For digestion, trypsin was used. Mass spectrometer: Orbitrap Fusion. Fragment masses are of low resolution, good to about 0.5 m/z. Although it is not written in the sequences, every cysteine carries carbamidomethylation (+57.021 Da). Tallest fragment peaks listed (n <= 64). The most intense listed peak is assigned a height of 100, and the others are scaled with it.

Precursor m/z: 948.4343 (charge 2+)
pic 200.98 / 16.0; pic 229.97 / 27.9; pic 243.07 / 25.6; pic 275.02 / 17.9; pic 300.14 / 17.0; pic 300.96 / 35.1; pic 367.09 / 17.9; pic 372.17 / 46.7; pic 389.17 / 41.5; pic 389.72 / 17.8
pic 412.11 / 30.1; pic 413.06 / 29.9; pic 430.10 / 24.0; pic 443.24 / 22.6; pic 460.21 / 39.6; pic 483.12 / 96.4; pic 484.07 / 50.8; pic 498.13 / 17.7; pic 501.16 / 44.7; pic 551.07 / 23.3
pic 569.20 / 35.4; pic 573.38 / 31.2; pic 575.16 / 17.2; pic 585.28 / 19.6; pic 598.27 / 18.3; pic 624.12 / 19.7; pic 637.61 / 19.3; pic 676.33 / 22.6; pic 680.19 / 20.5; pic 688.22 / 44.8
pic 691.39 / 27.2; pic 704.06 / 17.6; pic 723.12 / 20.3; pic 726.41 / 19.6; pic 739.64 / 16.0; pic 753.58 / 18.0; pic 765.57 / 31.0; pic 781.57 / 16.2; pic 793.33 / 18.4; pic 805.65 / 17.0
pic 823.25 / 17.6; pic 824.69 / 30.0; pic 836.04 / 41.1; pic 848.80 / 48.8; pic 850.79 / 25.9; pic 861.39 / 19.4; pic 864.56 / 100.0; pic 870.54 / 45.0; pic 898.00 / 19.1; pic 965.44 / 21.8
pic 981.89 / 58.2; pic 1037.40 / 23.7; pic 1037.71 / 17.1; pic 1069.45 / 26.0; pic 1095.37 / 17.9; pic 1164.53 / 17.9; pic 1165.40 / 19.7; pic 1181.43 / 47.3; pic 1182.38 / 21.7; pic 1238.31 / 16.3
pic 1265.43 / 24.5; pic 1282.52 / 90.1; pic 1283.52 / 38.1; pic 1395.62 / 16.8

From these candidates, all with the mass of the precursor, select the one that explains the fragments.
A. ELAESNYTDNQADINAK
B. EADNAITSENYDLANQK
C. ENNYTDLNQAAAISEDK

Option B, EADNAITSENYDLANQK. Matched ions (b and y): 3 for A, 14 for B and 3 for C.

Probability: 0.99
Annotation: 200.98 -> b(2), 275.02 -> y(2), 372.17 -> y(3)-NH3, 389.17 -> y(3), 412.11 -> b(4)-H2O, 430.10 -> b(4), 443.24 -> y(4)-NH3, 460.21 -> y(4), 483.12 -> b(5)-H2O or y(8)(2+), 501.16 -> b(5), 573.38 -> y(5), 688.22 -> y(6), 848.80 -> y(15)(2+), 965.44 -> y(8), 1164.53 -> y(10)-NH3, 1181.43 -> y(10), 1182.38 -> y(10)+i, 1282.52 -> y(11), 1283.52 -> y(11)+i, 1395.62 -> y(12)